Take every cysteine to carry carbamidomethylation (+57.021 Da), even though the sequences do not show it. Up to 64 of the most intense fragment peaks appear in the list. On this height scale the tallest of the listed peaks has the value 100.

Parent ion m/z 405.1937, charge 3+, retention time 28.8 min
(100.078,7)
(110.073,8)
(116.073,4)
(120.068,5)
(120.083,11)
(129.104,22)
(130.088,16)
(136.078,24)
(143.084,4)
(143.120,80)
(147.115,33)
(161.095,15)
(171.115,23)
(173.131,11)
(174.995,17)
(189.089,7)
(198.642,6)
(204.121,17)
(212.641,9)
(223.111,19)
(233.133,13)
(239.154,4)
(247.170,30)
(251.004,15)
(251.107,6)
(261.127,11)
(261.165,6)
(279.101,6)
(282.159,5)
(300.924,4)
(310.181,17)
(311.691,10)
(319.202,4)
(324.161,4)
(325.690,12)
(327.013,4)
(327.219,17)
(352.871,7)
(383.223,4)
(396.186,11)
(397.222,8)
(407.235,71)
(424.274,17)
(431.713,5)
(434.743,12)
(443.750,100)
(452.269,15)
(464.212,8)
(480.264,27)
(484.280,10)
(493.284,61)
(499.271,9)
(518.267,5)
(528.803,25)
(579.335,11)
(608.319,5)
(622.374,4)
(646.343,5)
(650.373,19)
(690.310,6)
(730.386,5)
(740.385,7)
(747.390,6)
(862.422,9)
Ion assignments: 147.115 y1, 499.271 y4, 646.343 y5, 747.390 y6, 862.422 y7, 431.713 y7++, 189.089 b2, 129.104 y1-H2O, 130.088 y1-NH3, 161.095 a2, 324.161 a3, 110.073 imm. H, 120.083 imm. F, 136.078 imm. Y
Possible peptides: {"TSYDTFSHQK": "almost certain"}
Chemical formula: C53H76N14O19 | Calculated monoisotopic mass: 1212.5411 Da | Precursor error: +14.9 ppm | Matched intensity: 18% | Cleavages seen: 6 of 9 | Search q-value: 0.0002 | Precursor neutral mass: 1212.559 Da | Residues the ladder does not order: T1-S2, S7-Q9

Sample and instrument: Experimental condition: material: bacterial cells; medium: meat simulation medium; time: exponential growth phase. The digest was prepared with trypsin. Acquisition: HCD on Q Exactive HF-X.